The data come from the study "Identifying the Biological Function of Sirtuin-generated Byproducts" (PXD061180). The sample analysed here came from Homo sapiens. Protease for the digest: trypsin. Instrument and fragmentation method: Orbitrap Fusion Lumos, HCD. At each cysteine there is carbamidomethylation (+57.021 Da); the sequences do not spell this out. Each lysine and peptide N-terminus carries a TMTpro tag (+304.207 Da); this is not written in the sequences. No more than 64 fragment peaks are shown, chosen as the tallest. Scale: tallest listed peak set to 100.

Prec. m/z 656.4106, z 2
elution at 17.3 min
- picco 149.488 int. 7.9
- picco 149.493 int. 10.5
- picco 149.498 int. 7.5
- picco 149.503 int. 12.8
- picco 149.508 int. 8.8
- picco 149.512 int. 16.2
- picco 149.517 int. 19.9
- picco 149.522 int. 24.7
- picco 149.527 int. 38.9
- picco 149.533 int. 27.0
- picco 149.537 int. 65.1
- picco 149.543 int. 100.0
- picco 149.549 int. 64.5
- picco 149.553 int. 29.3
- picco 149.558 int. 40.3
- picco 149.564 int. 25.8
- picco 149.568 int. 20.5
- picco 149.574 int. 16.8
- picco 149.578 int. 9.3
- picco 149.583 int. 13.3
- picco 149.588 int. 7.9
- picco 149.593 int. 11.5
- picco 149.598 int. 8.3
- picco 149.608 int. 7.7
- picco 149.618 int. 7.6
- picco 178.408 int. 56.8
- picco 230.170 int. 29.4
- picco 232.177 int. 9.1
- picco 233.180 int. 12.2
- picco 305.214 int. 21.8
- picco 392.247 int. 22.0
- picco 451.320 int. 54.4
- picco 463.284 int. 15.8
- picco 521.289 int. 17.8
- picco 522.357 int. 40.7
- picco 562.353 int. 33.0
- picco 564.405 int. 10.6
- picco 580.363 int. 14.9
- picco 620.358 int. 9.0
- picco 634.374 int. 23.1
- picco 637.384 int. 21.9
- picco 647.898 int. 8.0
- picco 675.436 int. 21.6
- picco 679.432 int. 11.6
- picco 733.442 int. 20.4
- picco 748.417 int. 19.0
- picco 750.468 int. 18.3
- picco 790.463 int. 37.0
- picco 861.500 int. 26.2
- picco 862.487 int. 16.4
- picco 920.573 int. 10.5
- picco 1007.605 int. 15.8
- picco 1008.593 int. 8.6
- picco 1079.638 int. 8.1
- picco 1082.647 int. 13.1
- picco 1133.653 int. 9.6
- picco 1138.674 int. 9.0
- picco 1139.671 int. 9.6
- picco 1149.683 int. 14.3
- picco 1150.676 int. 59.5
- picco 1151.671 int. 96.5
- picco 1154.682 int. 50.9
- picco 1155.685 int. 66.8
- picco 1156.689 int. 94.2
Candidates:
1. SAVIDAK [0.99]
Modified residues: only the fixed ones
Molecular formula: C46[13C]14H104N10[15N]4O17
Mass error: +0.9 ppm
Explained intensity: 22%
Bonds covered: 6 of 6
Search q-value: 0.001
Protein: Delta-1-pyrroline-5-carboxylate dehydrogenase, mitochondrial (ALDH4A1, P30038)
Species: Homo sapiens
Specificity: one end was not made by the enzyme
Residues the ladder does not order: none
Ion assignments: y1 451.320 | y2 522.357 | y3 637.384 | y4 750.468 | y6 920.573 | b1 392.247 | b2 463.284 | b3 562.353 | b4 675.436 | b5 790.463 | b6 861.500 | y3-NH3 620.358 | y4-NH3 733.442 | precursor-NH3^2 647.898 | tag ion 305.214